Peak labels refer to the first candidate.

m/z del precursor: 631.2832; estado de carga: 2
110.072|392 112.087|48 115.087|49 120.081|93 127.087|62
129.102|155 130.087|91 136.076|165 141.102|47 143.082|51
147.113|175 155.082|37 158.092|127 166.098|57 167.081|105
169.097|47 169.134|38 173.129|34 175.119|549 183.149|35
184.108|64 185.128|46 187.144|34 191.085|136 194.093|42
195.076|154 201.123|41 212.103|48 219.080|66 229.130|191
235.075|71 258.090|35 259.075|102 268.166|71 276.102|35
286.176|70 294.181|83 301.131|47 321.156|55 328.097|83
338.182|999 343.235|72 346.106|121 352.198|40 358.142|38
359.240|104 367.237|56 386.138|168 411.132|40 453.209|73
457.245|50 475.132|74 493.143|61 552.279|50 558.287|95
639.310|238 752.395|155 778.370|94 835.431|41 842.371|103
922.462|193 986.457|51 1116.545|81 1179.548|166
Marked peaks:
mz,ion
112.087,Imm-R-17
136.076,Imm-Y
158.092,y1-17
173.129,int. LS-28
175.119,y1
201.123,int. LS
212.103,b2-64
235.075,int. M[Oxidation]S
258.090,b2-18
259.075,b2-17
276.102,b2
321.156,y2-17
338.182,y2
346.106,b3-17
453.209,y3
493.143,b4-17
552.279,y4
639.310,y5
752.395,y6
835.431,y7-64
922.462,y8-64
986.457,y8
Sequences that fit:
1) QM[Oxidation]SM[Oxidation]LSVDYR - high
Modifications: oxidation on M2 and oxidation on M4; Elemental formula: C51H84N14O19S2; Theoretical neutral mass: 1260.5479 Da; Matched intensity: 47%; Cleavages seen: 7 of 9; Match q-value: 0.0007; Observed mass: 1260.552 Da

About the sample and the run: Organisms in this study: Spodoptera frugiperda and Trichoplusia ni. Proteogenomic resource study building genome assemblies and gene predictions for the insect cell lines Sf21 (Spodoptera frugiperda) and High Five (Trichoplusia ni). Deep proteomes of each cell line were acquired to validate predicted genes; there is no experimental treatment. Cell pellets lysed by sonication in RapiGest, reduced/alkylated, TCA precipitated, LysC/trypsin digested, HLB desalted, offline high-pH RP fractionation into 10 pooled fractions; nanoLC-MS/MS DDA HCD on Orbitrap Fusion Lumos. Sample details: strain: Sf21; material: cells; extract: tryptic peptides, high pH reversed-phase prefractionated; method: MaxQuant Andromeda peak list, HCD FTMS. enzyme=trypsin. Peaks come from MaxQuant's processed lists, in which most multiply charged fragments are given as 1+.